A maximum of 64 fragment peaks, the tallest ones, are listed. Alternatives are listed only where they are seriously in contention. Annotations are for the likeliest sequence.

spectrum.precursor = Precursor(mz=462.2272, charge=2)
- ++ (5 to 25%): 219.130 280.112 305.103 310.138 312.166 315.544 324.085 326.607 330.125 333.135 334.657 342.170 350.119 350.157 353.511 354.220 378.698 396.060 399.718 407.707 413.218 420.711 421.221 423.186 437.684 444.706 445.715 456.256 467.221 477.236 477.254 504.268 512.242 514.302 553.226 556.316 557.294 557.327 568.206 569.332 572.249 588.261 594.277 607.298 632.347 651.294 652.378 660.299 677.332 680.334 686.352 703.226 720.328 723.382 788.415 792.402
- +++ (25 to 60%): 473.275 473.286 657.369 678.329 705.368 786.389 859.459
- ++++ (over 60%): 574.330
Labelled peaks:
350.119 b3+
456.256 y4-NH3+
473.286 y4+
556.316 y5-H2O+
557.294 y5-NH3+
572.249 b6-CH4SO+
574.330 y5+
705.368 y6+
Peptide candidates:
#1 M[Oxidation]AMTGQIR, 75%
#2 MAM[Oxidation]TGQIR, 15%
Protein match: Fructose-1,6-bisphosphate aldolase (fbaA, Q578Z2)

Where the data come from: Sampled organism(s): Brucella abortus. Digested with trypsin. The peptides were measured on timsTOF Pro.